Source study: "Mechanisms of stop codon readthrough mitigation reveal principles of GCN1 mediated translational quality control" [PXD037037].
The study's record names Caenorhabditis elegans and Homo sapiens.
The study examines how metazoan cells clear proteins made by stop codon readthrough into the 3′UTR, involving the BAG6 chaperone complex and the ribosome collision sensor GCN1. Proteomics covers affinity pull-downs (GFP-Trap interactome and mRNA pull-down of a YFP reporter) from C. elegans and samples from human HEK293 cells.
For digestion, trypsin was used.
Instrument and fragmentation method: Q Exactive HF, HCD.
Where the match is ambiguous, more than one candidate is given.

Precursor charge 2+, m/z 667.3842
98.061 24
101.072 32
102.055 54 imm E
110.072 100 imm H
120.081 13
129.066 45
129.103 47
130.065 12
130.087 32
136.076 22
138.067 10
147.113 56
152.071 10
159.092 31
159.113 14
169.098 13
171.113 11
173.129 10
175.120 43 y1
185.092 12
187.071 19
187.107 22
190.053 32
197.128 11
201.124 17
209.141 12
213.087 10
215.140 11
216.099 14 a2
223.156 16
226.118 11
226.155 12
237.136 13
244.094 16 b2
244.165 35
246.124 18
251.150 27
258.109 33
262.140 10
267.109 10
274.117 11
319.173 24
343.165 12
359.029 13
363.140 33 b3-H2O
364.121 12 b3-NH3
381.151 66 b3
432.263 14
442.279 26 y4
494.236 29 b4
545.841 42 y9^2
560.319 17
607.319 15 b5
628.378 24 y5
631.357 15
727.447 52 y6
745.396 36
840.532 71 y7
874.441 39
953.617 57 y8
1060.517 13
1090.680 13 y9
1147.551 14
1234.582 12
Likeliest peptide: NEHLIVK[+58.0055]GPIR [0.75]
Neutral mass: 1332.754 Da